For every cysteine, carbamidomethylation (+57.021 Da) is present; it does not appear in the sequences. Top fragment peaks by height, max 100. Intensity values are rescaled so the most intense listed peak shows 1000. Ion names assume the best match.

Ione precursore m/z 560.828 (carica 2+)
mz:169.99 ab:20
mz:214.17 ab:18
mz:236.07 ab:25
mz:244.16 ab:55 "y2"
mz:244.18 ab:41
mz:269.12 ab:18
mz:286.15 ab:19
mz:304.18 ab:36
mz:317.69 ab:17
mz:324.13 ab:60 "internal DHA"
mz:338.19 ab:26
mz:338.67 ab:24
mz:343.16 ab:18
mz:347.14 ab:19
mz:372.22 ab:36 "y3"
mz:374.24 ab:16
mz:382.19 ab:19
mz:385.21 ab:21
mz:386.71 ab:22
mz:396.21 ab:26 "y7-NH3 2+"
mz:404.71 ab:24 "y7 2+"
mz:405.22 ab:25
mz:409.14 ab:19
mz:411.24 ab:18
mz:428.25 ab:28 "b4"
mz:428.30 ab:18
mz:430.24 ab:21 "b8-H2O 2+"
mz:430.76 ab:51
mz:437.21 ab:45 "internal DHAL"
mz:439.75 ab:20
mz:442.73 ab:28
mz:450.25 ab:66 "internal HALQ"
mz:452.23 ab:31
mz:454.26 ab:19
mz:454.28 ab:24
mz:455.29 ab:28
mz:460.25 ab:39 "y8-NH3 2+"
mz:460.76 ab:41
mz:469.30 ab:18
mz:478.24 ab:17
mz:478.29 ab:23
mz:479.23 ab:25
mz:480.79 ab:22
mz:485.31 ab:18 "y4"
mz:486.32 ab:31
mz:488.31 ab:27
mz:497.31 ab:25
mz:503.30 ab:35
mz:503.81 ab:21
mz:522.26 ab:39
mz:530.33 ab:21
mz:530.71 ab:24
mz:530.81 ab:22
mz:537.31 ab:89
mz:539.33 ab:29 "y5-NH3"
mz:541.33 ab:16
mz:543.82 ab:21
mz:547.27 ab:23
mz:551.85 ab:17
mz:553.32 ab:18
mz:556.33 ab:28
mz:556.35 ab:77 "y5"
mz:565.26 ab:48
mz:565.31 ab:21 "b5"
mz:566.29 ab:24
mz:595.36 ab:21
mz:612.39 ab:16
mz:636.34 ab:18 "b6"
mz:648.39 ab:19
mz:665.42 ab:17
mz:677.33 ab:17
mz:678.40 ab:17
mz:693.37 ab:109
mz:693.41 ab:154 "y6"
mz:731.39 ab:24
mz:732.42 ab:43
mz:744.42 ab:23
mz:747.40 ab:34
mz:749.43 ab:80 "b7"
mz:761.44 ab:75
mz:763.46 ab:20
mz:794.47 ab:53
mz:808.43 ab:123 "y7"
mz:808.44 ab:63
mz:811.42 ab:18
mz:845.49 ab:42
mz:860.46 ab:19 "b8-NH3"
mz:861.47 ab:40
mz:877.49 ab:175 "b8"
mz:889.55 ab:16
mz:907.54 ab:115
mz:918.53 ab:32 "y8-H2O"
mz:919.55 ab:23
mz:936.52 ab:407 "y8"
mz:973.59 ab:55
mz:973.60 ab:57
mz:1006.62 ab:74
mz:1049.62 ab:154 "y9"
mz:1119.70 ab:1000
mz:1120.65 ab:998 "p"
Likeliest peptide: AIKDHALQPK
Chance of being right: 99%
Formula: C50H85N15O14
Calculated monoisotopic mass: 1119.6400 Da
Share of listed intensity explained: 45%
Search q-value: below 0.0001
From protein: Lon protease (lon, P0C113)
Residues: 521-530
Species: Brucella abortus
Further peaks fit a co-eluting peptide: IVIERPHKK, 2+, precursor 560.35. Ions: b4 455.29, y5 665.42, y6 794.47, y7 907.54, b8 973.60

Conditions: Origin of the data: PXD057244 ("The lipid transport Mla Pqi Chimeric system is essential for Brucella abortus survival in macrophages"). Source organism: Brucella abortus. Sample details: material: cell lysate; extract: Strep-tag affinity pull-down of MpcA (MagStrep XT beads). Proteolytic enzyme: trypsin. Measurements were performed with timsTOF Pro as the instrument.